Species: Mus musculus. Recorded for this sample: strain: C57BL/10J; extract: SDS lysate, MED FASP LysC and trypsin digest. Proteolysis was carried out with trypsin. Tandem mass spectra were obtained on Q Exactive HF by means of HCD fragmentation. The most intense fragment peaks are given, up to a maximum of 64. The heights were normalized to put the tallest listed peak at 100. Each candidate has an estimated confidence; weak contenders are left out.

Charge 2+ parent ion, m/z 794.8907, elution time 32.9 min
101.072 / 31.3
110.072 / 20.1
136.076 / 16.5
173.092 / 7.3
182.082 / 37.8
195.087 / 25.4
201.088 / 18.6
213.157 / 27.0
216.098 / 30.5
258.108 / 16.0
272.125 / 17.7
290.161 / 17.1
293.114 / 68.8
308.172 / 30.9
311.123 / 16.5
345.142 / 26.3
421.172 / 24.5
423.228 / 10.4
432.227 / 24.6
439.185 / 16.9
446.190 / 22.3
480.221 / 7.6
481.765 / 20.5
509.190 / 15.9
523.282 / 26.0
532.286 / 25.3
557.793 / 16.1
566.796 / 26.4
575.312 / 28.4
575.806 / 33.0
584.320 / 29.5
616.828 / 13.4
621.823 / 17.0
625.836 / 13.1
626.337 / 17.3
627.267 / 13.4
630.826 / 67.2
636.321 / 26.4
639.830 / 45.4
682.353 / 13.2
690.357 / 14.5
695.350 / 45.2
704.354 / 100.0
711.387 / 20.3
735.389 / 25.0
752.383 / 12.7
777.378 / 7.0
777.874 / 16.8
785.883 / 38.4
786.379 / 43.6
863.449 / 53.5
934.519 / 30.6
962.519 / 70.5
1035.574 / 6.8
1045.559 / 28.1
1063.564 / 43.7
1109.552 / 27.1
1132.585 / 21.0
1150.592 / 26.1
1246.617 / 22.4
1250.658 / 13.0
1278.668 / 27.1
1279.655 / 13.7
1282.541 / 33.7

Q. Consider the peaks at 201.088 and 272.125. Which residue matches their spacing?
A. Spacing 71.037 -> alanine (A), residue mass 71.037.

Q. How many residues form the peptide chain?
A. Length: 14 residues.

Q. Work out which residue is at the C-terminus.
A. Y, that is, tyrosine.

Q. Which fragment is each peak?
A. 101.072 immonium Q; 110.072 immonium H; 136.076 immonium Y; 173.092 a2; 182.082 y1; 201.088 b2; 216.098 int(SQ); 258.108 int(QE); 272.125 b3; 293.114 y2-18; 311.123 y2; 345.142 int(SQE); 421.172 y3-18; 423.228 b8-18^2; 432.227 b8^2; 439.185 y3; 446.190 int(TSQE); 480.221 b5; 481.765 b9^2; 509.190 y4-17; 523.282 b10-18^2; 532.286 b10^2; 566.796 b11-18^2; 575.806 b11^2; 627.267 y5; 630.826 b12-18^2; 636.321 b6; 639.830 b12^2; 695.350 b13-18^2; 704.354 b13^2; 735.389 b7; 785.883 p-18^2; 786.379 p-17^2; 863.449 b8; 934.519 a9; 962.519 b9; 1035.574 a10; 1045.559 b10-18; 1063.564 b10; 1109.552 y9; 1132.585 b11-18; 1150.592 b11; 1246.617 y10; 1250.658 a12; 1278.668 b12

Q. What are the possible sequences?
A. {"EAAAHRVQVTSQEY": "99%"}

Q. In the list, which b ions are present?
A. b2, b3, b5, b6, b7, b8, b9, b10, b11, b12 and b13.